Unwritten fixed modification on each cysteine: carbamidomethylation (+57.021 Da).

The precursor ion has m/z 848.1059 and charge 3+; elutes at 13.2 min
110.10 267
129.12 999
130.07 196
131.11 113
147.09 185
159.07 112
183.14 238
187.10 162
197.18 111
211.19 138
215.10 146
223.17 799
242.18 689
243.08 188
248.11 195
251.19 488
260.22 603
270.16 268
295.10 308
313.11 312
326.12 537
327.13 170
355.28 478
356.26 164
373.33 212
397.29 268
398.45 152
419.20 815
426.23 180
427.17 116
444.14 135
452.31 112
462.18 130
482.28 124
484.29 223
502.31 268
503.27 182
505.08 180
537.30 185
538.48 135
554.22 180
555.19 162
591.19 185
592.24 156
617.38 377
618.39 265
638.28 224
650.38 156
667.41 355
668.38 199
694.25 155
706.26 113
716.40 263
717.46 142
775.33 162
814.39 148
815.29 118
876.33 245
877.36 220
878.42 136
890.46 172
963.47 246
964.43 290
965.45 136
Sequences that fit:
  LKIPSQPLDASASGDVSCVDEILK (0.99)
Modifications: only the fixed ones
Molecular formula: C109H184N28O39S
Bonds covered: 13 of 23
Measured neutral mass: 2541.296 Da
Order taken from the database: L1-K2, P7-V16
Assigned peaks:
129.12: y1-H2O
147.09: y1
187.10: y3^2+
242.18: b2
260.22: y2
270.16: b5^2+
355.28: b3
373.33: y3
452.31: b4
482.28: y8^2+
484.29: y4-H2O
502.31: y4
617.38: y5
650.38: b6-NH3
667.41: b6
668.38: b6 13C
716.40: y6
717.46: y6 13C
876.33: y7
963.47: y8

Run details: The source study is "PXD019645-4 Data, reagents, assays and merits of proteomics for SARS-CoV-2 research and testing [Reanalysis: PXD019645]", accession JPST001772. Cleaved with trypsin. Instrument: Orbitrap Fusion Lumos. Fragments were measured at unit resolution, so match them within 0.5 m/z.